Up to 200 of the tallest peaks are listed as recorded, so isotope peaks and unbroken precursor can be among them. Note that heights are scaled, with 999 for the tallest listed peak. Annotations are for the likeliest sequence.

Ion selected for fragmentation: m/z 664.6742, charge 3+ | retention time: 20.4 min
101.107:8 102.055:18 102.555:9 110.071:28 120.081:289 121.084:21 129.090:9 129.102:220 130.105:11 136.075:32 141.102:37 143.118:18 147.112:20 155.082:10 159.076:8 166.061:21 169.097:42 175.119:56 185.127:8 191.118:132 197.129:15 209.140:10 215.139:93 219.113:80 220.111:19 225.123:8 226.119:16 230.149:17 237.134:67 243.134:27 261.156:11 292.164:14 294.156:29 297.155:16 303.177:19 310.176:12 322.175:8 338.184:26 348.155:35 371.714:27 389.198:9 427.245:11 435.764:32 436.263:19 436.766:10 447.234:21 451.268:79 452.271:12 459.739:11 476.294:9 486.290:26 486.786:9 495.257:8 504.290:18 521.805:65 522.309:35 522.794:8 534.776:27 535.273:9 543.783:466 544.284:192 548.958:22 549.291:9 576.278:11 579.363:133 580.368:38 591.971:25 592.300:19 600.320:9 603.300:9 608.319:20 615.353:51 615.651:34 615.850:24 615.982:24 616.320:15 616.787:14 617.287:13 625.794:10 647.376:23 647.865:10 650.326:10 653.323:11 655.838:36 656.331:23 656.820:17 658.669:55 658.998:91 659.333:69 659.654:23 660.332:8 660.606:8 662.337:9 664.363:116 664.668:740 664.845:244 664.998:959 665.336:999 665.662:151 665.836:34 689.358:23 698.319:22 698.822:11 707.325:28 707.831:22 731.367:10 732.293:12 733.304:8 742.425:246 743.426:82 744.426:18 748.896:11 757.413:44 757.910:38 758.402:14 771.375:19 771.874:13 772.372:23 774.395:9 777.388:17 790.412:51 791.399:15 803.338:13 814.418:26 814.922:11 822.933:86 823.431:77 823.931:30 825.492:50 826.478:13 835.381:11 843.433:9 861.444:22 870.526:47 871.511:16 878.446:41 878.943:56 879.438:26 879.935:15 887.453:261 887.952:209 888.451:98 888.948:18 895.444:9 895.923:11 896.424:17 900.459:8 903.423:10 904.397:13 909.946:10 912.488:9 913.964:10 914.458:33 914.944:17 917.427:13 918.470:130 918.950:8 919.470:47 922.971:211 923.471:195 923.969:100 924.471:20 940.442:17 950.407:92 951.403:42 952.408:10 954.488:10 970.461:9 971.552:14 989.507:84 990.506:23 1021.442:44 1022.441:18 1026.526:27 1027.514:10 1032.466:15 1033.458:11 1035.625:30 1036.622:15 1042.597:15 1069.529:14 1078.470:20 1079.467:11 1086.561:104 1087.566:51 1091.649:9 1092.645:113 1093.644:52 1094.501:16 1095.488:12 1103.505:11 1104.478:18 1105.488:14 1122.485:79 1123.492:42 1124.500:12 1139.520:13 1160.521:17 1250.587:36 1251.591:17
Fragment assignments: 175.12 y1 +R | 338.18 y2 +Y | 451.27 y3 +I | 579.36 y4 +K | 742.43 y5 +Y | 371.71 y5 2+ | 870.53 y6 +K | 435.76 y6 2+ | 971.55 y7 +T | 486.29 y7 2+ | 1042.60 y8 +A | 521.81 y8 2+ | 757.41 y12 2+ | 822.93 y13 2+ +M | 548.96 y13 3+ | 887.45 y14 2+ +E | 591.97 y14 3+ | 922.97 y15 2+ +A | 615.65 y15 3+ | 219.11 b2 +FA | 348.16 b3 +E | 835.38 b7 | 950.41 b8 +D | 1021.44 b9 +A | 1122.49 b10 +T | 1250.59 b11 +K | 625.79 b11 2+ | 707.33 b12 2+ +Y | 771.38 b13 2+ +K | 427.25 y6-NH3 2+ | 748.90 y12-NH3 2+ | 814.42 y13-NH3 2+ | 878.45 y14-H2O 2+ | 878.94 y14-NH3 2+ | 913.96 y15-H2O 2+ | 914.46 y15-NH3 2+ | 1104.48 b10-H2O | 616.79 b11-H2O 2+ | 698.32 b12-H2O 2+ | 191.12 a2 | 1094.50 a10 | 658.67 precursor-H2O 3+ | 659.00 precursor-NH3 3+ | 664.67 precursor 3+ | 230.15 internal TK | 292.16 internal KY | 101.11 immonium K | 102.06 immonium E | 120.08 immonium F | 136.08 immonium Y | 121.08 immonium F isotope | 436.26 y6 2+ isotope | 436.77 y6 2+ 2nd isotope | 452.27 y3 isotope | 522.31 y8 2+ isotope | 549.29 y13 3+ isotope | 580.37 y4 isotope | 592.30 y14 3+ isotope | 615.98 y15 3+ isotope | 616.32 y15 3+ 2nd isotope | 617.29 b11-H2O 2+ isotope | 659.33 precursor-NH3 3+ isotope | 665.00 precursor 3+ isotope | 665.34 precursor 3+ 2nd isotope | 698.82 b12-H2O 2+ isotope | 707.83 b12 2+ isotope | 743.43 y5 isotope | 744.43 y5 2nd isotope | 757.91 y12 2+ isotope | 771.87 b13 2+ isotope | 772.37 b13 2+ 2nd isotope | 814.92 y13-NH3 2+ isotope | 823.43 y13 2+ isotope | 823.93 y13 2+ 2nd isotope | 879.44 y14-NH3 2+ isotope | 879.94 y14-NH3 2+ 2nd isotope | 887.95 y14 2+ isotope | 888.45 y14 2+ 2nd isotope | 888.95 y14 2+ 3rd isotope | 923.47 y15 2+ isotope | 923.97 y15 2+ 2nd isotope | 924.47 y15 2+ 3rd isotope | 951.40 b8 isotope | 952.41 b8 2nd isotope | 1022.44 b9 isotope | 1105.49 b10-H2O isotope | 1123.49 b10 isotope | 1124.50 b10 2nd isotope | 1251.59 b11 isotope
Rank 1: FAEMAREDATKYKIYR
Certainty: confident, 99%
Matched intensity: 65%; Source protein: Carboxyl-terminal protease (Amuc_1631, B2UM07); Residues: 667-682; Neutral mass: 1991.001 Da; Residues whose order the peaks leave open: A5-E7

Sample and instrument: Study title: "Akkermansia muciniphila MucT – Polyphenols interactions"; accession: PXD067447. The sample originates from Akkermansia muciniphila ATCC BAA-835. Proteins were digested with trypsin. Fragmentation by HCD; spectra measured on Orbitrap Exploris 480.